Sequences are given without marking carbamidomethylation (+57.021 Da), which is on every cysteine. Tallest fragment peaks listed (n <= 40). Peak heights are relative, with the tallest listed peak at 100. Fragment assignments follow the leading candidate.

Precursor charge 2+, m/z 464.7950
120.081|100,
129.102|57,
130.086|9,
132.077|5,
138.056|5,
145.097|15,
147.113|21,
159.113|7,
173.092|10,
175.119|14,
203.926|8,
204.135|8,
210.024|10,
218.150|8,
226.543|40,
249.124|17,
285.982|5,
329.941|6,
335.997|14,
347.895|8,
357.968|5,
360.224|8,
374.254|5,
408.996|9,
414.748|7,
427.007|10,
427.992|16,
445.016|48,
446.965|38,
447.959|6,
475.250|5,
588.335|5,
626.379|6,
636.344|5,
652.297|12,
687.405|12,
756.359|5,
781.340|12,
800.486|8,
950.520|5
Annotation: y1 +K 147.11 | y2 +G 204.14 | y4 +GV 360.22 | y5 +D 475.25 | y6 +L 588.34 | y7 +V 687.41 | y8 +L 800.49 | b6 626.38 | y1-18 129.10 | y1-17 130.09
Interpretation: KLVLDGVGK
Probability correct: 0.90
Alternative assignments: none close
Mods: none | Chemical formula: C42H77N11O12 | Calculated mass: 927.5753 Da | Mass error: +0.1 ppm | Backbone bonds with an ion: 8 of 8 | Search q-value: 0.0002 | Measured neutral mass: 927.575 Da | Residues the ladder does not order: none

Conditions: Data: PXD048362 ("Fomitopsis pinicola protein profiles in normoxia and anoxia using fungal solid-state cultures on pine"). Species: Fomitopsis pinicola. The digest was prepared with trypsin. Measurements were performed with Orbitrap Exploris 480 as the instrument.